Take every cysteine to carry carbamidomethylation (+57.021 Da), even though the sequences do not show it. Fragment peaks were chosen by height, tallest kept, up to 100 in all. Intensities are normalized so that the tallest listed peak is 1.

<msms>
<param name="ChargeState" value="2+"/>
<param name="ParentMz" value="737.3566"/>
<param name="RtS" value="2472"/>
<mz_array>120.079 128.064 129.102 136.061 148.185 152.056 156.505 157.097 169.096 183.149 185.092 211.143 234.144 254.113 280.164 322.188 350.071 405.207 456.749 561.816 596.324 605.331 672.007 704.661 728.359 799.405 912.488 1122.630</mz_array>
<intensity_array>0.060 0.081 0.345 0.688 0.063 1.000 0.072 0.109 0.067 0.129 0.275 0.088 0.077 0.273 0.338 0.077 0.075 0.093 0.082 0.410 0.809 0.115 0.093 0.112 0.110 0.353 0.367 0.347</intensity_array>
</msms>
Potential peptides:
  SPS[+79.9663]PLLGHSLGNSK (prob. 99%)
Elemental formula: C60H101N18O23P
Matched intensity: 59%
Cleavages seen: 7 of 13
From protein: Microtubule-associated serine/threonine-protein kinase 4 (MAST4, O15021)
Organism: Homo sapiens
Neutral mass: 1472.699 Da
Order not shown by the fragments: S1-P2, P4-L5, G7-H8, S9-L10, G11-N12, S13-K14
Matched peaks: 234.144 -> y2, 405.207 -> y4, 605.331 -> y6, 799.405 -> y8, 912.488 -> y9, 456.749 -> y9²⁺, 1122.630 -> y11, 561.816 -> y11²⁺, 185.092 -> b2, 129.102 -> y1-H2O, 596.324 -> y12-H3PO4²⁺, 254.113 -> b3-H3PO4, 157.097 -> a2, 728.359 -> prec-H2O²⁺, 183.149 -> int(PL-CO), 211.143 -> int(PL)

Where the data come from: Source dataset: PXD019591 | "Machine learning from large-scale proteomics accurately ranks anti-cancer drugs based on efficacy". The sample material stems from Homo sapiens. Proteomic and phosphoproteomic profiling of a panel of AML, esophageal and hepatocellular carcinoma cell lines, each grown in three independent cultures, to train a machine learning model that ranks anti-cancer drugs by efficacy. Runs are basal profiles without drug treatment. Experimental condition: material: cancer cell line. The enzyme used for digestion was trypsin. Instrument for these spectra: Q Exactive Plus.